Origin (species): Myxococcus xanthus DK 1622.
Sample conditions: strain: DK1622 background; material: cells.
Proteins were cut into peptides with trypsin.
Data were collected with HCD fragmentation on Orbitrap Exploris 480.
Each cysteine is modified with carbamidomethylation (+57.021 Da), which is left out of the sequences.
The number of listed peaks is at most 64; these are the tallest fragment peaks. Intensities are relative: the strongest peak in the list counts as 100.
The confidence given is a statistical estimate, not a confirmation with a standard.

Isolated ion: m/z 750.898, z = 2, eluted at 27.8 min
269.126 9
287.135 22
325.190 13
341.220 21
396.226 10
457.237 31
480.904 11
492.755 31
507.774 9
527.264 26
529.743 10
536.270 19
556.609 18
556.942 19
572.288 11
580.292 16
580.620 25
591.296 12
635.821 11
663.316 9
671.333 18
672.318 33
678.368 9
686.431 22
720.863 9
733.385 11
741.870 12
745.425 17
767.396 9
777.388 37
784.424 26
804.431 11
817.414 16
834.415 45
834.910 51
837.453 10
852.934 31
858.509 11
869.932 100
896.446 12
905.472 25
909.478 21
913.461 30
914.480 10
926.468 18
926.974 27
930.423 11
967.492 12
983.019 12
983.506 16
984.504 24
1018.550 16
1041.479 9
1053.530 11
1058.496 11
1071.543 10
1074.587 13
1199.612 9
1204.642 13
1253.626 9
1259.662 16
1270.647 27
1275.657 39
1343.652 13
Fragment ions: 341.220 = b3 +VIQ, 671.333 = b6 +TDN, 784.424 = b7 +L, 913.461 = b8 +E, 984.504 = b9 +A, 1071.543 = b10 +S, 1199.612 = b11 +Q, 1270.647 = b12 +A, 767.396 = b7-NH3, 896.446 = b8-NH3, 967.492 = b9-NH3, 1053.530 = b10-H2O, 1253.626 = b12-NH3
Call: VIQTDNLEASQAVL (confidence 99%)
Modifications: none; Chemical formula: C64H109N17O24; Monoisotopic mass: 1499.7831 Da; Matched intensity: 18%; Protein: ATP synthase subunit beta (atpD, Q1CX36); Cleavage: one end was not made by the enzyme; Stretches of unproven order: V1-Q3, T4-N6, V13-L14